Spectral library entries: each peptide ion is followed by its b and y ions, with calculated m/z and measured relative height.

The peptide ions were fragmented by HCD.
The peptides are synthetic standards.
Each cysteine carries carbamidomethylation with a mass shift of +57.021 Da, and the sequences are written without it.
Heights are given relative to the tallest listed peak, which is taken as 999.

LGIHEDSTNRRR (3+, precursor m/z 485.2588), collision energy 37
171.113	167	b2
175.119	999	y1
331.220	38	y2
395.226	604	y6(2+)
421.256	73	b4
452.739	367	y7(2+)
517.260	912	y8(2+)
550.298	47	b5
585.790	823	y9(2+)
640.329	62	b11(2+)
642.332	96	y10(2+)
665.325	47	b6
670.843	292	y11(2+)
789.444	37	y6

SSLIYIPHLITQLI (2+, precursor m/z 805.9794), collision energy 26
132.102	280	y1
175.071	94	b2
245.186	462	y2
288.155	999	b3
373.245	341	y3
401.239	652	b4
474.292	99	y4
564.303	382	b5
569.337	87	b10(2+)
677.387	199	b6
683.890	117	b12(2+)
740.432	294	b13(2+)
837.519	77	y7
934.572	934	y8
1024.583	135	b9
1047.656	376	y9
1137.667	229	b10
1210.719	760	y10
1238.714	110	b11
1323.803	183	y11
1366.773	302	b12

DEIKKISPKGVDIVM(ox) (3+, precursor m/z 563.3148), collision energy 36
166.053	999	y1
245.077	196	b2
265.122	131	y2
358.161	39	b3
407.737	3	b7(2+)
486.256	8	b4
520.311	46	b9(2+)
548.822	17	b10(2+)
598.356	87	b11(2+)
614.351	40	b5
655.869	235	b12(2+)
712.411	206	b13(2+)
727.435	57	b6
761.946	60	b14(2+)
814.467	51	b7
1039.615	13	b9
1096.636	4	b10
1195.704	8	b11
1310.731	3	b12

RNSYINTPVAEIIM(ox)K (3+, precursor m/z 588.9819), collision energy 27
147.113	115	y1
294.148	135	y2
317.669	36	b5(2+)
358.183	113	b3
374.690	42	b6(2+)
407.232	127	y3
425.214	497	b7(2+)
458.762	999	y8(2+)
509.286	141	y9(2+)
520.316	116	y4
521.247	500	b4
634.331	598	b5
649.359	177	y5
720.396	734	y6
748.374	936	b6
819.464	322	y7
849.421	824	b7
916.517	982	y8
1017.565	36	y9

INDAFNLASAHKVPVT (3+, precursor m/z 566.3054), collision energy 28
110.071	11	imm. H
120.066	99	y1
219.134	34	y2
228.134	511	b2
316.187	999	y3
340.708	27	y6(2+)
343.161	258	b3
376.227	15	y7(2+)
414.198	64	b4
415.255	74	y4
419.743	47	y8(2+)
455.261	71	y9(2+)
511.803	66	y10(2+)
543.350	76	y5
561.267	64	b5
568.825	286	y11(2+)
641.831	6	b12(2+)
642.359	447	y12(2+)
675.310	89	b6
677.878	255	y13(2+)
680.409	82	y6
691.365	40	b13(2+)
735.391	644	y14(2+)
739.891	9	b14(2+)
751.446	37	y7
788.394	17	b7
789.425	21	b15(2+)
792.412	718	y15(2+)
838.478	93	y8
909.515	104	y9
1022.599	31	y10
1136.642	54	y11
1283.711	15	y12

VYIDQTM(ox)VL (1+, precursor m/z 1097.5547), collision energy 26
263.139	242	b2
376.223	94	b3
378.206	172	y3
479.253	281	y4
491.250	142	b4
607.312	172	y5
619.309	295	b5
720.356	386	b6
722.339	181	y6
835.423	166	y7
867.392	862	b7
966.460	999	b8
998.486	41	y8

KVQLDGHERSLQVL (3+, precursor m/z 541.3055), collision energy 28
132.102	183	y1
228.171	10	b2
231.170	124	y2
356.229	6	b3
359.229	6	y3
389.714	19	b7(2+)
454.235	21	b8(2+)
519.788	36	y9(2+)
532.286	9	b9(2+)
584.340	53	b5
632.344	128	b11(2+)
633.844	8	y11(2+)
641.362	38	b6
696.373	999	b12(2+)
697.873	36	y12(2+)
715.446	10	y6
745.907	433	b13(2+)
747.407	67	y13(2+)
844.489	19	y7
907.463	8	b8

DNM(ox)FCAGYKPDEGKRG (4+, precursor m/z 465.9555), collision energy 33
180.621	26	y3(2+)
209.132	794	y4(2+)
230.077	357	b2
232.140	127	y2
273.653	249	y5(2+)
331.167	21	y6(2+)
350.517	30	y9(3+)
360.235	94	y3
369.524	96	y10(3+)
377.113	223	b3
379.693	881	y7(2+)
393.204	157	y11(3+)
417.257	260	y4
443.741	436	y8(2+)
446.547	417	y12(3+)
495.570	146	y13(3+)
524.181	52	b4
525.272	128	y9(2+)
544.582	36	y14(3+)
546.299	263	y5
553.783	594	y10(2+)
589.302	999	y11(2+)
669.317	428	y12(2+)
742.851	61	y13(2+)
758.379	814	y7
886.474	70	y8